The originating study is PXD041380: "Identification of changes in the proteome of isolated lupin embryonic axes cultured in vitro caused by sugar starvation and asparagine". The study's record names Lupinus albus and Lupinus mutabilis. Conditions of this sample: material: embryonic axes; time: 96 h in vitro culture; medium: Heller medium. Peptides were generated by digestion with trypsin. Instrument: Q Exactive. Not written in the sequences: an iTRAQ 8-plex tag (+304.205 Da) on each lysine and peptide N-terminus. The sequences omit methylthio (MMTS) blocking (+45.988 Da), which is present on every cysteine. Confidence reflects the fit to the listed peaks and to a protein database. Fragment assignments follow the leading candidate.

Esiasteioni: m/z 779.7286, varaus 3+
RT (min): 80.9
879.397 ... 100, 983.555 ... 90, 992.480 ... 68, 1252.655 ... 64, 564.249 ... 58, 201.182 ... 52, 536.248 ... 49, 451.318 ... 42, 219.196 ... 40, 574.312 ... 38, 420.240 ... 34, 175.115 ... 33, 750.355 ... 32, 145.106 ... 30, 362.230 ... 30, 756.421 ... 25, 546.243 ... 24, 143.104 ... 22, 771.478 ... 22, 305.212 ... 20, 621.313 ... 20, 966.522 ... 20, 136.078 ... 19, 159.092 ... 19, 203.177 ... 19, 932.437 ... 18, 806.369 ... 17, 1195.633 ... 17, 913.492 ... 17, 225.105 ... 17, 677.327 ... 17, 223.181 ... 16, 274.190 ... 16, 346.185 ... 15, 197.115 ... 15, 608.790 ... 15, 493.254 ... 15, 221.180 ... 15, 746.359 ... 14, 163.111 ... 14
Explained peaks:
ion	m/z
y1 +K	451.32
y5	913.49
b1 +D	420.24
b3 +GP	574.31
b5 +DG	746.36
b6 +W	932.44
b13++	879.40
internal LNQH	493.25
imm W	159.09
whole tag	305.21
Putative peptide: DGPDGWLNQHADFEK
Match confidence: very high
Mass error: -0.3 ppm | Matched intensity: 26% | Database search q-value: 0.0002 | Protein match: Putative carboxylesterase (Lalb_Chr05g0219081, A0A6A4QGS4) | Residues: 220-234 | Order not shown by the fragments: G2-P3, D4-G5, L7-H10, A11-F13